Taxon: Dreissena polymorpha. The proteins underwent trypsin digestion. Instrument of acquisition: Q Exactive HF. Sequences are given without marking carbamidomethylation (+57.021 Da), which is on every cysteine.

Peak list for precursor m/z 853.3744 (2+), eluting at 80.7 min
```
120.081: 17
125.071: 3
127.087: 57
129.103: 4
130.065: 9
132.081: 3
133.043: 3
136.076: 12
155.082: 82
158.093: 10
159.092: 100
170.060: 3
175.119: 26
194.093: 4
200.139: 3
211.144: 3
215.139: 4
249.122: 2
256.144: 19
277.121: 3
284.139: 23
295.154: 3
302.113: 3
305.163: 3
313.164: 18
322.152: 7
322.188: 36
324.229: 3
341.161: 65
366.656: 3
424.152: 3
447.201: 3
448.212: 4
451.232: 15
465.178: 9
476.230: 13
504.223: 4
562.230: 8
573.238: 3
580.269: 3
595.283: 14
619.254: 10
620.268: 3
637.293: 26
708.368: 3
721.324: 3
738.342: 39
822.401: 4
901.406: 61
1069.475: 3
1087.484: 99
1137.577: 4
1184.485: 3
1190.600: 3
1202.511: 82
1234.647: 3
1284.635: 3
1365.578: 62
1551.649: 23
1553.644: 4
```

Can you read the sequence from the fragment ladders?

The precursor has m/z 853.3744 and charge 2+, which gives a neutral mass of 1704.734 Da.

y-ion series, C-terminus onward, starting at 19.018 (water plus a proton):
y1 175.119: +156.101 = R
y2 322.188: +147.069 = F
y3 451.232: +129.044 = E
y4 580.269: +129.037 = E
y5 637.293: +57.024 = G
y6 738.342: +101.049 = T
y7 901.406: +163.064 = Y
y8 1087.484: +186.078 = W
y9 1202.511: +115.027 = D
y10 1365.578: +163.067 = Y
y11 1551.649: +186.071 = W
Delta mass, final y ion to intact peptide (MH+): 154.09 = maybe G + P; order not shown

In the b series, reading runs from the N-terminus and begins at a proton (1.007):
b2 155.082: +154.075 = maybe G + P; order not shown
b3 341.161: +186.079 = W
b4 504.223: +163.062 = Y
b5 619.254: +115.031 = D

These singly charged ions give only part of the sequence: [gap 154.075]WYDWYTGEEFR.

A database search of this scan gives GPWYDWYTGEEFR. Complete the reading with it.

154.075 Da is GP, whose residues add up to 154.074.
Calculated mass 1704.721 Da; observed 1704.734 Da.

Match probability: 0.90
Interpreted peaks:
120.08 → immonium F
127.09 → a2
136.08 → immonium Y
155.08 → b2
158.09 → y1-NH3
159.09 → immonium W
175.12 → y1
249.12 → EF-CO internal
256.14 → PW-CO internal
277.12 → EF internal
284.14 → PW internal
302.11 → DW internal
305.16 → y2-NH3
313.16 → a3
322.19 → y2
341.16 → b3
447.20 → PWY internal
451.23 → y3
465.18 → WYD internal
476.23 → a4
504.22 → b4
562.23 → PWYD internal
580.27 → y4
619.25 → b5
620.27 → y5-NH3
637.29 → y5
738.34 → y6
901.41 → y7
1069.48 → y8-H2O
1087.48 → y8
1202.51 → y9
1365.58 → y10
1551.65 → y11